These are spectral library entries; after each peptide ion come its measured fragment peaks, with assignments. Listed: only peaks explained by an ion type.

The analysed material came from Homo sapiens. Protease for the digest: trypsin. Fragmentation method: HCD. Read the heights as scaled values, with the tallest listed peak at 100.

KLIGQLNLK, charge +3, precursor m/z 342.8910
129.101 <100> y1-H2O
130.085 <23> y1-NH3
147.112 <35> y1
186.086 <12> GQ internal
200.138 <28> LN-CO internal
224.174 <18> b2-H2O
225.158 <13> b2-NH3
228.133 <37> LN internal
242.184 <33> b2
260.195 <35> y2
299.169 <7> IGQ internal
327.273 <7> a3
337.257 <31> b3-H2O
338.243 <7> b3-NH3
355.268 <31> b3
357.210 <37> y3-NH3
374.237 <42> y3
394.278 <6> b4-H2O
412.289 <27> b4
487.320 <47> y4
523.320 <12> b5-NH3
540.346 <12> b5
598.352 <28> y5-NH3
655.372 <17> y6-NH3
Posterior probability: 0.99

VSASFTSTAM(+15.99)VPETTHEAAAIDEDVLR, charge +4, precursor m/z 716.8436
110.072 <14> immonium H
120.081 <30> immonium F
159.113 <27> a2
169.098 <18> b2-H2O
175.120 <40> y1
187.108 <30> b2
199.109 <9> PE-CO internal
219.081 <10> AM(+15.99) internal
227.103 <16> PE internal
240.135 <15> b3-H2O
267.110 <10> HE internal
288.204 <18> y2
318.147 <13> AM(+15.99)V internal
387.272 <63> y3
502.300 <42> y4
557.275 <10> y15^3
566.257 <16> PETTH internal
613.336 <11> y5-H2O
631.343 <72> y5
695.304 <20> PETTHE internal
746.370 <100> y6
859.457 <27> y7
883.933 <26> y16^2
930.490 <27> y8
1001.529 <26> y9
1072.568 <41> y10
1201.614 <28> y11
1338.669 <10> y12
1339.668 <11> y12 M+1
Posterior probability: 0.90